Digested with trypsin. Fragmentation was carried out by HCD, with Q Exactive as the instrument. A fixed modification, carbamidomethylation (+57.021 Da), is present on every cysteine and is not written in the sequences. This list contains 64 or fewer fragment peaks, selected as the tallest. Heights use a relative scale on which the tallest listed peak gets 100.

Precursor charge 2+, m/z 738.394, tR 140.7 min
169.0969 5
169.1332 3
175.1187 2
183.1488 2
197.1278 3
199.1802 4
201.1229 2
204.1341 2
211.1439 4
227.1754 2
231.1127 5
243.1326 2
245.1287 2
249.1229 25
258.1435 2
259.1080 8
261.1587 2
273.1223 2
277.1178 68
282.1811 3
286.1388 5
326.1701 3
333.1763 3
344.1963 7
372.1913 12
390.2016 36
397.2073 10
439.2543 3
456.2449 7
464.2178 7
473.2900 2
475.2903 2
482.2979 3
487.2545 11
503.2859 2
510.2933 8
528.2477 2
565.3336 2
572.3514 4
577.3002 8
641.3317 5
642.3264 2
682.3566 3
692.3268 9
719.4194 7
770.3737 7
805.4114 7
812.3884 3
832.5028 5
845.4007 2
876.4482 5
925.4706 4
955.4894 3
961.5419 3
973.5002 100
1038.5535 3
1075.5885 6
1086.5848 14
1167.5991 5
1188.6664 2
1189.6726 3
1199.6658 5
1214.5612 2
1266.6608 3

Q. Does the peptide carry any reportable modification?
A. Negative.

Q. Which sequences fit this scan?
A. EFIIPAIDLMEGK
Match probability: 0.99

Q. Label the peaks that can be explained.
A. 973.50 is y9+, 277.12 is b2+, 390.20 is b3+, 249.12 is a2+, 1086.58 is y10+, 372.19 is b3-H2O+, 487.25 is y9++, 397.21 is internal PAID, 692.33 is y6+, 577.30 is y5+, 510.29 is internal PAIDL, 259.11 is b2-H2O+, 805.41 is y7+, 464.22 is y4+, 641.33 is internal PAIDLM, 876.45 is y8+, 169.10 is internal PA, 1199.67 is y11+, 199.18 is internal II-CO, 211.14 is internal IP, 282.18 is internal IPA, 955.49 is y9-H2O+, 333.18 is y3+, 183.15 is internal IP-CO, 204.13 is y2+, 475.29 is a4+, 261.16 is internal FI, 503.29 is b4+, 227.18 is internal II

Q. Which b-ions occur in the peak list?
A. b2, b3 and b4.